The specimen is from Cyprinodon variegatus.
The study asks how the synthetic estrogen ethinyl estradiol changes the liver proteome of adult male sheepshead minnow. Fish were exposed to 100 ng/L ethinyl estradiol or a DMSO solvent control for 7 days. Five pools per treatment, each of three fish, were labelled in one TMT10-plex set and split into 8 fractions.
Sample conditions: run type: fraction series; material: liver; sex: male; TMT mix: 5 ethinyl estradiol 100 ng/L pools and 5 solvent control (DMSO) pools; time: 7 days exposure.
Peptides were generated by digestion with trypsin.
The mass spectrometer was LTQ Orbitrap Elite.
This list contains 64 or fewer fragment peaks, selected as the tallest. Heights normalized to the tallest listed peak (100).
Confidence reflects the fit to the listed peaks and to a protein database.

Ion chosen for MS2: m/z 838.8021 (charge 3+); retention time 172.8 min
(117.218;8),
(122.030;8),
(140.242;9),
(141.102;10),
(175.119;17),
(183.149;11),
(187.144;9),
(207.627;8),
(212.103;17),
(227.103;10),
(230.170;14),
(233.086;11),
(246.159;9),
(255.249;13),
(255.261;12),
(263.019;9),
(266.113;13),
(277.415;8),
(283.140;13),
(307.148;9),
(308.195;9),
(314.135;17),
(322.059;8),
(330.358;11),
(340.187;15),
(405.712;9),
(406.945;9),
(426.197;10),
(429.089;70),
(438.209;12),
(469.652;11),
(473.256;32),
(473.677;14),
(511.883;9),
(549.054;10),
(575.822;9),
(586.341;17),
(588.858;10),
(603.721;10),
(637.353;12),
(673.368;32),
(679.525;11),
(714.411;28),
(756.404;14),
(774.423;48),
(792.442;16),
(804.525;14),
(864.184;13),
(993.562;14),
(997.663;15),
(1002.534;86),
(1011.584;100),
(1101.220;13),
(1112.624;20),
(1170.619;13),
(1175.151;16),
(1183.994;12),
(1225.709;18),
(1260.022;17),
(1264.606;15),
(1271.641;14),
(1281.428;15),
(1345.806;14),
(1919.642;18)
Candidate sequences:
1. (+229.16)-QDLSTLDVSTLTPLSPEIISR (near certain, 99%)
PTMs: a TMT 6/10/11-plex tag on the N-terminus | Formula: C107[13C]4H189N26[15N]O38 | Explained intensity: 46% | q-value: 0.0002 | Protein: protein-synthesizing GTPase (A0A3Q2FYI5) | Position in protein: 33-53 | Organism: Cyprinodon variegatus | Order taken from the database: Q1-D2, L6-D7, V8-T10, P13-S15, P16-S20
Assigned peaks: 175.119 y1, 227.103 internal PE, 230.170 cleaved tag, 314.135 internal SPE, 340.187 internal PEI, 473.256 b2, 586.341 b3, 637.353 internal PLSPEI, 673.368 b4, 714.411 y6, 756.404 b5-H2O, 774.423 b5, 993.562 y9-H2O, 1002.534 b7, 1011.584 y9, 1112.624 y10, 1170.619 b9-H2O, 1225.709 y11